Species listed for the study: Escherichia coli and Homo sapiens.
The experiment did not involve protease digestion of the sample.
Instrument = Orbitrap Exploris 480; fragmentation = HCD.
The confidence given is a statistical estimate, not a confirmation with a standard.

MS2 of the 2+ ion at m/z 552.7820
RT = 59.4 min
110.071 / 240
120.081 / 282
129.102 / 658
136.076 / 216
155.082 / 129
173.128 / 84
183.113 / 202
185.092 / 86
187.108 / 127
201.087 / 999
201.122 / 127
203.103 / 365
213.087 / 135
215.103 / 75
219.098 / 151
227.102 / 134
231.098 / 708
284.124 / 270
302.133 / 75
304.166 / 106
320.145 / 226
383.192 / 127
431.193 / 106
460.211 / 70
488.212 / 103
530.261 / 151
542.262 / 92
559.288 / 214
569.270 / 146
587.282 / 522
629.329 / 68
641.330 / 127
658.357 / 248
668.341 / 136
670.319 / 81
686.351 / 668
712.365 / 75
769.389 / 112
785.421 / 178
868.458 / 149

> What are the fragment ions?
y2+ +EA = 219.10; y3+ +T = 320.15; b4+ = 383.19; b6+ +GF = 587.28; b7+ +V = 686.35; b8+ +V = 785.42; y2-H2O+ = 201.09; y3-H2O+ = 302.13; b6-H2O+ = 569.27; b7-H2O+ = 668.34; b9-H2O+ = 868.46; a2+ = 129.10; a6+ = 559.29; a7+ = 658.36; internal-GP = 155.08; internal-VT-CO = 173.13; internal-VT-H2O = 183.11; internal-VT = 201.12; internal-TE-CO = 203.10; internal-TE-H2O = 213.09; internal-PE = 227.10; internal-TE = 231.10; internal-GPE = 284.12; internal-GFV = 304.17; internal-PEGF = 431.19; internal-PEGFV = 530.26; internal-PEGFVV = 629.33; immonium F = 120.08

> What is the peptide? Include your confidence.
VGPEGFVVTEA
Estimated confidence: 0.99

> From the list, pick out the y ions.
y2 and y3.

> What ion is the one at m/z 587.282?
m/z 587.282, ion b6+, the first 6 residues (VGPEGF), charge 1+.

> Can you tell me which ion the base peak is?
m/z 201.087 is y2-H2O+: the last 2 residues (EA), charge 1+ after loss of water.